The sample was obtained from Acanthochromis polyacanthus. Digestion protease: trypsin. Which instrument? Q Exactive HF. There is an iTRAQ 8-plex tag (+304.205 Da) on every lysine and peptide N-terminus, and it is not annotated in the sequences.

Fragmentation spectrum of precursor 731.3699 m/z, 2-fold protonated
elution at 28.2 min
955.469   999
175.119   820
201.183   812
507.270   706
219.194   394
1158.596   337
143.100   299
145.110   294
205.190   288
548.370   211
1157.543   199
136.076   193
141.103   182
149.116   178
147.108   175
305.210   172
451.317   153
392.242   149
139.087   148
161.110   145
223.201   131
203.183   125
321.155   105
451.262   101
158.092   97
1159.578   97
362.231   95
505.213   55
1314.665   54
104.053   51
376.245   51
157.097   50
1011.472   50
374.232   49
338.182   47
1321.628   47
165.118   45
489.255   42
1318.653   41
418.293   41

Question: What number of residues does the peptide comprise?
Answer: The peptide is 9 residues long.

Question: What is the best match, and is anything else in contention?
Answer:
#1 SDPFMEIYR: high

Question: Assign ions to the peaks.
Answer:
- y7+, 955.469
- y1+, 175.119
- b2+, 507.270
- immonium Y, 136.076
- cleaved tag, 305.210
- b1+, 392.242
- y2-NH3+, 321.155
- y3+, 451.262
- y1-NH3+, 158.092
- internal-PFME, 505.213
- immonium M, 104.053
- b6+, 1011.472
- y2+, 338.182
- b2-H2O+, 489.255

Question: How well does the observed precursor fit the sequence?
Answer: A theoretical m/z of 731.3711 puts the error at -1.6 ppm.

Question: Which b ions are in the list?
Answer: b1, b2 and b6.